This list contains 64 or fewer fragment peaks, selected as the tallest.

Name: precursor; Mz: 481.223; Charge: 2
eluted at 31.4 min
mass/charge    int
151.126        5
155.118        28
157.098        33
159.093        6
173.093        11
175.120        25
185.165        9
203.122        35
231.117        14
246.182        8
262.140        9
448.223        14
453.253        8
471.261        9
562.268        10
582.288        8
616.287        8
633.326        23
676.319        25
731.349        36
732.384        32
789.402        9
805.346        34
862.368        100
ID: VGGGENWDK (confidence 99%)
PTMs: none
Formula: C41H60N12O15
Explained intensity: 41%
Backbone bonds with an ion: 5 of 8
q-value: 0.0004
Protein match: FAD-binding PCMH-type domain-containing protein (THAPSDRAFT_bd1810, B8LE89)
Residues: 236-244
Interpreted peaks:
y2	262.140
y3	448.223
y4	562.268
y7	805.346
y8	862.368
b2	157.098
immonium W	159.093

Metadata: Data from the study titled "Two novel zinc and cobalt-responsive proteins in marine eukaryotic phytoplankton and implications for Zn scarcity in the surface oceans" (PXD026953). Recorded for this sample: organism: Thalassiosira pseudonana; strain: CCMP1335; material: whole cells; treatment: cobalt added (no zinc); time: log phase; medium: EDTA-buffered trace metal seawater medium. Proteolytic enzyme: trypsin. The mass spectrometer used for acquisition was Q Exactive.